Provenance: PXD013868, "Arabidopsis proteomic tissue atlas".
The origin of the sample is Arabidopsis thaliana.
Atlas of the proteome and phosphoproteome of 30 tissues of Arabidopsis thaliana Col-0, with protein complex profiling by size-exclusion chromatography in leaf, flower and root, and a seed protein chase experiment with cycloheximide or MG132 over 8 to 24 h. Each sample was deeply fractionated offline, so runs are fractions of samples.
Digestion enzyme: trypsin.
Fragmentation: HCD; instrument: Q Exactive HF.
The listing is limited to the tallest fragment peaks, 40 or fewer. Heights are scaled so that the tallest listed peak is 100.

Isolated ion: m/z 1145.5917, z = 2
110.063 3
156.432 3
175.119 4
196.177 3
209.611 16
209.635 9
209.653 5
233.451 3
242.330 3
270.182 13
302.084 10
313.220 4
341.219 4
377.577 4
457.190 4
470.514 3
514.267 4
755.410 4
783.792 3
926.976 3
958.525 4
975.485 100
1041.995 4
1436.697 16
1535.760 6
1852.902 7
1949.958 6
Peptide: LVGAPPGYVGYEEGGQLTEVVR
P(correct): 90%
PTMs: none | Monoisotopic mass: 2289.1641 Da | Error: +2.1 ppm | Intensity explained: 68% | Cleavages seen: 7 of 21 | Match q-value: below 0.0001
Ion assignments: y18^2 (975.485), y13 (1436.697), b3 (270.182), y17 (1852.902), y18 (1949.958), y14 (1535.760), y1 (175.119), int. PPGYV (514.267), b8 (755.410), y9 (958.525), b4 (341.219)